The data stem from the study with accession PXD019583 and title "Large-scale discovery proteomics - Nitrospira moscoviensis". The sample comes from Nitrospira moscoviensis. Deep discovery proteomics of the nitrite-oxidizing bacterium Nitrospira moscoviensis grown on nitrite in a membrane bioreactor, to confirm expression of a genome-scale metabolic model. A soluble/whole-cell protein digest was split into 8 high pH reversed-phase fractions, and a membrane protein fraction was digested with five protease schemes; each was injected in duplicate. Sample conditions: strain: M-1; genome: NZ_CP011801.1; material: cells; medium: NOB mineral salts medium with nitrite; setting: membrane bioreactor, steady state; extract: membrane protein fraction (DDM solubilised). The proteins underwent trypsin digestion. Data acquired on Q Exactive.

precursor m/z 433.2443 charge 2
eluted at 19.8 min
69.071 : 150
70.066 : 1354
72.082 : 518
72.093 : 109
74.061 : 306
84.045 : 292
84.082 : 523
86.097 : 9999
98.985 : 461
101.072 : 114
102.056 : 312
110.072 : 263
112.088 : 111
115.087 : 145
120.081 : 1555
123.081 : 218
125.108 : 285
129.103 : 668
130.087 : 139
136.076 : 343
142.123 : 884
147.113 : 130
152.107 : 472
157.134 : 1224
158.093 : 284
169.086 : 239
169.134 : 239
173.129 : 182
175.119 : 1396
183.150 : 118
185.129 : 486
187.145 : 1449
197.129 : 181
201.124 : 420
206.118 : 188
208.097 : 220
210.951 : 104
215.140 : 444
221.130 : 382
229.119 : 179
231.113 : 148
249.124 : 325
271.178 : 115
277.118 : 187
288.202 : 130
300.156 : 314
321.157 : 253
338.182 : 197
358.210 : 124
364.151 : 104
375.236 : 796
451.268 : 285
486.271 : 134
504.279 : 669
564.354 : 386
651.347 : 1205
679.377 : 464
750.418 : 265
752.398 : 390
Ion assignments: y1 +R (175.119); y2 +I (288.202); y3 +S (375.236); y4 +E (504.279); y5 +F (651.347); y6 +T (752.398); b2 +LT (215.140); y1-17 (158.093); y2-17 (271.178); y3-17 (358.210); y4-18 (486.271); b2-18 (197.129); a2 (187.145); int(SI-28) (173.129); int(SI) (201.124); int(TF-28) (221.130); int(TF-18) (231.113); int(TF) (249.124); int(FE) (277.118); int(FES) (364.151); immonium T (74.061); immonium E-18 (84.045); immonium L/I (86.097); immonium E (102.056); immonium R-17 (112.088); immonium F (120.081)
Peptide matches:
1. LTFESIR (0.99)
Mods: none
Formula: C39H64N10O12
Monoisotopic mass: 864.4705 Da
Mass error: +4.1 ppm
Share of listed intensity explained: 64%
Bonds covered: 6 of 6
Protein: Glycine--tRNA ligase beta subunit (glyS, A0A0K2GG37)
Taxon: Nitrospira moscoviensis
Neutral mass: 864.474 Da
Order not fixed by the main ion series: none